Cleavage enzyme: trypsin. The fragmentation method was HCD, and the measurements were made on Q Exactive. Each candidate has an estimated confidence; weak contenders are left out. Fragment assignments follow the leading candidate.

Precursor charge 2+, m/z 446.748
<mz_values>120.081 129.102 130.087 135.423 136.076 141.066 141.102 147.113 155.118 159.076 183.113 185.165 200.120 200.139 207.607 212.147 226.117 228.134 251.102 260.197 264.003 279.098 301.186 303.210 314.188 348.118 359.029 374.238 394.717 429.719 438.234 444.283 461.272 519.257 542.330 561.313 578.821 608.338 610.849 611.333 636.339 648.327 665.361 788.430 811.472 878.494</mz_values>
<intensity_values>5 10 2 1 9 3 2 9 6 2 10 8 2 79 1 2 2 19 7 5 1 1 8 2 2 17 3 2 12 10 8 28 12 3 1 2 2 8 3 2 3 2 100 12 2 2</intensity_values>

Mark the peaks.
{"147.113": "y1 +K", "260.197": "y2 +L", "374.238": "y3 +N", "461.272": "y4 +S", "608.338": "y5 +F", "665.361": "y6 +G", "228.134": "b2 +NL", "519.257": "b5 +GFS", "129.102": "y1-H2O", "130.087": "y1-NH3", "200.139": "a2", "438.234": "p-NH3++", "120.081": "imm F"}

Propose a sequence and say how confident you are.
NLGFSNLK
Match confidence: 99%

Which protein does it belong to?
Scavenger receptor cysteine-rich domain-containing protein DMBT1 (DMBT1, Q9UGM3), residues 1805 to 1812.